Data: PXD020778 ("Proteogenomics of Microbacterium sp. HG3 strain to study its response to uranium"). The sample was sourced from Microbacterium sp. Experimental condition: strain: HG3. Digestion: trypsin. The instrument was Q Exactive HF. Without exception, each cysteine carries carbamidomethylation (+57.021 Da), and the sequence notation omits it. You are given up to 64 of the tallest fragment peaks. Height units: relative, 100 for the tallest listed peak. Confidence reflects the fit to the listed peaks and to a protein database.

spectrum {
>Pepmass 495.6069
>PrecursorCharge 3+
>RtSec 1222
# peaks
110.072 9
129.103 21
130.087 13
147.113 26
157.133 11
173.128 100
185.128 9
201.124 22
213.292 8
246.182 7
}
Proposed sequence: SILAAPREQDSAVK (0.60)
Assignments: 147.11 (y1), 246.18 (y2), 201.12 (b2), 129.10 (y1-H2O), 130.09 (y1-NH3), 173.13 (a2), 157.13 (internal LA-CO), 185.13 (internal LA)